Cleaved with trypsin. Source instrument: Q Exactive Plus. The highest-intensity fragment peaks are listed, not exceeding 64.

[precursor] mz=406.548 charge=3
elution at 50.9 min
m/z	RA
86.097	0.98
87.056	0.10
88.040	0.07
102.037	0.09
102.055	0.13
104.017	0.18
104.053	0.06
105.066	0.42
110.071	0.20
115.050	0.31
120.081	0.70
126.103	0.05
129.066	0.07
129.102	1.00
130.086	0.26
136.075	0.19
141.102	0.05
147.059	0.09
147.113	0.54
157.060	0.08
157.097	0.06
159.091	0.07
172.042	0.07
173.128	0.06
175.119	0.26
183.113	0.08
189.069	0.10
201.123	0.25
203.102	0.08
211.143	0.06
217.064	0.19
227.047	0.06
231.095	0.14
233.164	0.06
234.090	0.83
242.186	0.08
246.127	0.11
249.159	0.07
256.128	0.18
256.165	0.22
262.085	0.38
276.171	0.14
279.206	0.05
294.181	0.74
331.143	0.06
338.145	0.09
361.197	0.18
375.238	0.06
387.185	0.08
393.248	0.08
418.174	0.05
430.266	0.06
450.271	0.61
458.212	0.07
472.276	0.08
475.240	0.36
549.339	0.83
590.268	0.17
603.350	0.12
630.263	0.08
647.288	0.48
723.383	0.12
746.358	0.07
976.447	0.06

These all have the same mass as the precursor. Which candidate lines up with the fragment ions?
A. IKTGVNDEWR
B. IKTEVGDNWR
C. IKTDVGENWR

Choose B, IKTEVGDNWR. Ion types: b and y; matched: 4 for A, 9 for B and 5 for C.

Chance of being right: 99%
What each peak is: {"86.097": "imm. L/I", "87.056": "imm. N", "88.040": "imm. D", "102.055": "imm. E", "159.091": "imm. W", "175.119": "y1", "242.186": "b2", "361.197": "y2", "387.185": "int(TEVG)", "458.212": "y3-NH3", "472.276": "b4", "475.240": "y3", "590.268": "y4", "630.263": "y5-NH3", "647.288": "y5", "746.358": "y6", "976.447": "y8"}